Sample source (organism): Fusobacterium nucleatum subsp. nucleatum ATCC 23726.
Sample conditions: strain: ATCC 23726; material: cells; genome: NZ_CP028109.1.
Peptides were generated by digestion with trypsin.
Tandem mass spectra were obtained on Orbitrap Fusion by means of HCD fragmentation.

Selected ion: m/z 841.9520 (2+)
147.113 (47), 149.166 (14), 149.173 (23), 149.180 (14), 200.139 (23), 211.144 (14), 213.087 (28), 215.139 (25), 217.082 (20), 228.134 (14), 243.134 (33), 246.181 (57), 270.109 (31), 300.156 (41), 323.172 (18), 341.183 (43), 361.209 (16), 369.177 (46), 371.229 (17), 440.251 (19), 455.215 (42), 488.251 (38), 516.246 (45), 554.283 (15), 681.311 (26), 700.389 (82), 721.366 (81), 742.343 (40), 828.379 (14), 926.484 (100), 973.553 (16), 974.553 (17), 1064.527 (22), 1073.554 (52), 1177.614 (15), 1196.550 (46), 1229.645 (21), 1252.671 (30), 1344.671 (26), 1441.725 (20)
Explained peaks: 147.113 is y1+, 246.181 is y2+, 361.209 is y3+, 700.389 is y6+, 926.484 is y8+, 1073.554 is y9+, 1229.645 is y11+, 1344.671 is y12+, 1441.725 is y13+, 721.366 is y13++, 270.109 is internal-PN[+0.9840]G, 369.177 is internal-PN[+0.9840]GV, 455.215 is internal-PLED, 516.246 is internal-PN[+0.9840]GVF, 554.283 is internal-PLEDV, 681.311 is internal-PEPLED
Top candidate: KIPN[+0.9840]GVFPEPLEDVK (0.99)
Mods: deamidation on N4
Calculated monoisotopic mass: 1681.8927 Da
Share of listed intensity explained: 55%
Backbone bonds with an ion: 9 of 14
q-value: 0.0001
Protein match: BD-FAE-like domain-containing protein (HMPREF0397_0856, D5RCC1)
Location: 109-123
Protein's organism: Fusobacterium nucleatum
Measured neutral mass: 1681.889 Da
Order taken from the database: K1-I2, G5-V6, P8-E9, P10-E12